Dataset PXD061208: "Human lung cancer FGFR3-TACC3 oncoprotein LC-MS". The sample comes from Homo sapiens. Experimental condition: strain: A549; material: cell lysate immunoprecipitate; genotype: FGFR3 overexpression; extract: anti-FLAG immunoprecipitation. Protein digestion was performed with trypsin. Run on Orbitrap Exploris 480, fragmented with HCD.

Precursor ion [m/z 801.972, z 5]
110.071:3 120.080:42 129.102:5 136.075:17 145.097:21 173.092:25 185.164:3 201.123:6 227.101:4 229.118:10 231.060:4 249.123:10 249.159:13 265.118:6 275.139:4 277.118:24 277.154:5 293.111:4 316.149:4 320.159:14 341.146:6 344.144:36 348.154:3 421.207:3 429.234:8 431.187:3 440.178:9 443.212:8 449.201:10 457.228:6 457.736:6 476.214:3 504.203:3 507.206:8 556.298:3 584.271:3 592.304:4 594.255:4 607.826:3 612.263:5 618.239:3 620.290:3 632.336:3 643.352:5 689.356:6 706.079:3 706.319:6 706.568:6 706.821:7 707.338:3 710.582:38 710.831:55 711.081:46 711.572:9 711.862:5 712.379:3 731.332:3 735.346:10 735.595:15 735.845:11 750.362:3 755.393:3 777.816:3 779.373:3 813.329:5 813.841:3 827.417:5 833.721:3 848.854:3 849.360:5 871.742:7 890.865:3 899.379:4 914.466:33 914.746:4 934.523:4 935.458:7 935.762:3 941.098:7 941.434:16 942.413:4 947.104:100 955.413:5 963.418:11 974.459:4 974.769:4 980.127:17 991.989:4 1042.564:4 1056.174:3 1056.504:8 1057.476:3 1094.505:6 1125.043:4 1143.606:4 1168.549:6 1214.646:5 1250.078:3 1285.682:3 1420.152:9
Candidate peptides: {"TAFEYLDDIVPENYSHENSQGSSHAATKPQGPATSTR": "very strong"}
PTMs: none
Formula: C171H257N49O63
Calculated monoisotopic mass: 4004.8413 Da
Share of listed intensity explained: 64%
Backbone bonds with an ion: 25 of 36
Source protein: DNA-binding protein SMUBP-2 (IGHMBP2, P38935)
Neutral mass: 4004.824 Da
Order not shown by the fragments: T1-A2, N18-Q20, G21-S22, S23-H24, P29-Q30, P32-R37
Annotation: 110.071 immonium H, 120.080 immonium F, 136.075 immonium Y, 145.097 a2+, 173.092 b2+, 201.123 internal-LD-CO, 227.101 internal-PE, 229.118 internal-LD, 231.060 internal-DD, 249.123 internal-FE-CO, 249.159 internal-YL-CO, 265.118 internal-EY-CO, 277.118 internal-FE, 277.154 internal-YL, 293.111 internal-EY, 320.159 b3+, 341.146 internal-PEN, 344.144 internal-LDD, 348.154 internal-AFE, 421.207 a4+, 429.234 y13+++, 431.187 b4-H2O+, 440.178 internal-FEY, 443.212 internal-DDIV, 449.201 b4+, 457.228 internal-LDDI, 457.736 y9++, 507.206 internal-YLDD, 584.271 a5+, 594.255 b5-H2O+, 607.826 y12++, 612.263 b5+, 632.336 y6+, 643.352 y13++, 689.356 y7+, 707.338 b6-H2O+, 750.362 y22+++, 755.393 y15++, 779.373 y23+++, 827.417 y17++, 833.721 y24+++, 871.742 y25+++, 914.466 y9+, 914.746 y26+++, 947.104 y27+++, 955.413 b8+, 980.127 y28+++, 991.989 y20++, 1042.564 y10+, 1056.174 y30+++, 1056.504 y21++, 1094.505 y31+++, 1125.043 y22++, 1143.606 y11+, 1168.549 y23++, 1214.646 y12+, 1250.078 y24++, 1285.682 y13+, 1420.152 y27++